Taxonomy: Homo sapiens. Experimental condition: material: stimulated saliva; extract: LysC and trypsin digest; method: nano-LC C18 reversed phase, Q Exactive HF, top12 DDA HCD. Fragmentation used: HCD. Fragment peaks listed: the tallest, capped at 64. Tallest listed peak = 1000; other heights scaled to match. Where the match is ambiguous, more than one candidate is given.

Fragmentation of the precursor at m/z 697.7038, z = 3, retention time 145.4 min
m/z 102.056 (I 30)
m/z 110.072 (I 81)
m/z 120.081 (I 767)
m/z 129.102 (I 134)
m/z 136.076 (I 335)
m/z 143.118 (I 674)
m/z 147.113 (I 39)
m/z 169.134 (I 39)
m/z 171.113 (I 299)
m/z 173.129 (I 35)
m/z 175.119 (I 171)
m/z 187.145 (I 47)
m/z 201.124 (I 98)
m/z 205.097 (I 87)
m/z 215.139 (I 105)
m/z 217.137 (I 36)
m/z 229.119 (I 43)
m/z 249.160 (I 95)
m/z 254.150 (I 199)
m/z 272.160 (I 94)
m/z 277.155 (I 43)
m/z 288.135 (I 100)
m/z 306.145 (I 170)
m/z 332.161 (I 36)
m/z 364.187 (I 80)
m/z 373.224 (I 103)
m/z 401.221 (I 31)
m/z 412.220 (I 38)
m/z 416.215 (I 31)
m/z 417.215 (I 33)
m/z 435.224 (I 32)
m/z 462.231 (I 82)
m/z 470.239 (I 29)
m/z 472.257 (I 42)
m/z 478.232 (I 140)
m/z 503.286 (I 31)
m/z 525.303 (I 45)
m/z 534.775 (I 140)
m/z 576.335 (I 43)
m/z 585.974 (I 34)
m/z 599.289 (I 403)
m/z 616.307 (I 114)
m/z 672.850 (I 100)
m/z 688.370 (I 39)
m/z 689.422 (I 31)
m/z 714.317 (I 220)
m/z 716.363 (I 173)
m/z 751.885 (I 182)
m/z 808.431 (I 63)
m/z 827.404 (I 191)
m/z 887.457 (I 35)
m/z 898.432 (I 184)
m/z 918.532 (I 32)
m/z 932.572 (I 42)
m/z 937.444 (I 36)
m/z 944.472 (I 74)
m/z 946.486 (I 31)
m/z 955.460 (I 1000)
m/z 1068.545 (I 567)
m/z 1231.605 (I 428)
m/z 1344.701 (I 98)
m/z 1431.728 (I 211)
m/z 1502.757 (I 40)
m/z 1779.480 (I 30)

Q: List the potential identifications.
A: AVFGTLASLYLGALDHTADR
Reliability: 0.99
Also possible: -

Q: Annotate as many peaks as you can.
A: {"Imm-H": 110.072, "Imm-F": 120.081, "Imm-Y": 136.076, "a2": 143.118, "b2": 171.113, "internal-SL-CO": 173.129, "y1": 175.119, "internal-TL-CO": 187.145, "internal-SL": 201.124, "internal-FG": 205.097, "internal-TL": 215.139, "internal-LD": 229.119, "internal-LY-CO": 249.160, "internal-GTL-H2O": 254.150, "internal-GTL": 272.160, "internal-LY": 277.155, "internal-FGT-H2O": 288.135, "internal-FGT": 306.145, "internal-SLY": 364.187, "internal-ASLY": 435.224, "y4": 462.231, "y9++": 478.232, "y10++": 534.775, "y5": 599.289, "y11++": 616.307, "y12++": 672.850, "y6": 714.317, "y13++": 716.363, "y14++": 751.885, "y15++": 808.431, "y7": 827.404, "y17++": 887.457, "y8": 898.432, "y9-H2O": 937.444, "y9": 955.460, "y10": 1068.545, "y11": 1231.605, "y12": 1344.701, "y13": 1431.728, "y14": 1502.757}